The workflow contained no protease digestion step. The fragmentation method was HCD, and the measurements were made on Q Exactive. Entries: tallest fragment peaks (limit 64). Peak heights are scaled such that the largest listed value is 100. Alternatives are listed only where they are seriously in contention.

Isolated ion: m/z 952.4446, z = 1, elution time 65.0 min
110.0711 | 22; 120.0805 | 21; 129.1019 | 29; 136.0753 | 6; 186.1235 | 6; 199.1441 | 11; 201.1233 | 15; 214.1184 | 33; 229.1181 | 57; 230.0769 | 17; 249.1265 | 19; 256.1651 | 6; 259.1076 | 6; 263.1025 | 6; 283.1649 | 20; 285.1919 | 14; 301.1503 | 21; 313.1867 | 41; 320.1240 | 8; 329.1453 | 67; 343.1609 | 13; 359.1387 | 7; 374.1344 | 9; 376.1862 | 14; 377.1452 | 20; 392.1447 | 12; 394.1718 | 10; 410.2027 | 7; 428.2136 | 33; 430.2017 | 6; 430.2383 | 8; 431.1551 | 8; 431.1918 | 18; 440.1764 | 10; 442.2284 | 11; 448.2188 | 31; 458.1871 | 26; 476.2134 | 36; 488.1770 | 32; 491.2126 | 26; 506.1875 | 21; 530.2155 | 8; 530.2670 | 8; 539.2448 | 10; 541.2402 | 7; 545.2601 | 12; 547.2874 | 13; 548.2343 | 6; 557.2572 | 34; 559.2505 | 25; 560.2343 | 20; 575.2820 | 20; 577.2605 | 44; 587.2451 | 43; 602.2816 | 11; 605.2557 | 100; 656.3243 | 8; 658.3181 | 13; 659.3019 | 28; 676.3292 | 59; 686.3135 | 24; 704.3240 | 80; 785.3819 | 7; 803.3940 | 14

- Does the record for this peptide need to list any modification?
  No modification to report.

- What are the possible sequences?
  VEFDGGVVM - 99%

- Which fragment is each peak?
  120.0805 [immonium F], 201.1233 [a_2+], 214.1184 [int(GGV)], 229.1181 [b_2+], 230.0769 [int(DGG)], 249.1265 [y_2+], 256.1651 [int(GVV)], 313.1867 [int(GGVV)], 320.1240 [int(FDG)], 329.1453 [int(DGGV)], 374.1344 [int(EFD-H2O)], 376.1862 [b_3+], 377.1452 [int(FDGG)], 392.1447 [int(EFD)], 491.2126 [b_4+], 548.2343 [b_5+], 559.2505 [y_6-H2O+], 577.2605 [y_6+], 587.2451 [b_6-H2O+], 605.2557 [b_6+], 676.3292 [a_7+], 686.3135 [b_7-H2O+], 704.3240 [b_7+], 785.3819 [b_8-H2O+], 803.3940 [b_8+]

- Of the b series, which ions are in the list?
  b2, b3, b4, b5, b6, b7 and b8.